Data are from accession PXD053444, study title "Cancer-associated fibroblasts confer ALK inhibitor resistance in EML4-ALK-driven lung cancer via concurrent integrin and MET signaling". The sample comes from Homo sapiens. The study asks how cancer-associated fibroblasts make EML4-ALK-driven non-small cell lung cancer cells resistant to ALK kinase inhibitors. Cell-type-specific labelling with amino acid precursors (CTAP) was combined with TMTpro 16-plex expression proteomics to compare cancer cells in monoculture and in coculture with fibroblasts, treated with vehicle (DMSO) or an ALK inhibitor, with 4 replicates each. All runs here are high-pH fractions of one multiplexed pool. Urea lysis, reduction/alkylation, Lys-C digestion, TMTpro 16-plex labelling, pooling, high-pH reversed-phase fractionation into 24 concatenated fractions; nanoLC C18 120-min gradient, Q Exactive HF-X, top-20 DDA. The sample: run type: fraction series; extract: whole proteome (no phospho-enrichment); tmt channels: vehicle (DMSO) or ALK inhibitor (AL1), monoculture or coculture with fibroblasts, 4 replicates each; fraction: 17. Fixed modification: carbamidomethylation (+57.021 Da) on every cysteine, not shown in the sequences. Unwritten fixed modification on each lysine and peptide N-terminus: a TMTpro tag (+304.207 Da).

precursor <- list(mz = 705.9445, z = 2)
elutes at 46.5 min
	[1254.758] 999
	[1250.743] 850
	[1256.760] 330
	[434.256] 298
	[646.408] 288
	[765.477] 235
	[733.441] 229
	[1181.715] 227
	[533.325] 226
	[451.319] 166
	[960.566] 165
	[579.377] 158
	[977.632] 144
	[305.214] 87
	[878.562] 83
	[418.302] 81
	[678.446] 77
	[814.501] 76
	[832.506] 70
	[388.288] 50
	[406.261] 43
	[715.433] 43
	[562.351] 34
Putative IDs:
  EVLSVQK (99%)
Molecular formula: C51[13C]14H113N11[15N]4O18
Precursor error: +0.4 ppm
Backbone bonds with an ion: 6 of 6
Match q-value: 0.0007
From protein: Ankycorbin (RAI14, Q9P0K7)
Protein's organism: Homo sapiens
Annotated peaks: [(305.214, "tag ion"), (406.261, "a1"), (434.256, "b1"), (451.319, "y1"), (533.325, "b2"), (562.351, "y2-NH3"), (579.377, "y2"), (646.408, "b3"), (678.446, "y3"), (715.433, "b4-H2O"), (733.441, "b4"), (765.477, "y4"), (814.501, "b5-H2O"), (832.506, "b5"), (878.562, "y5"), (960.566, "b6"), (977.632, "y6")]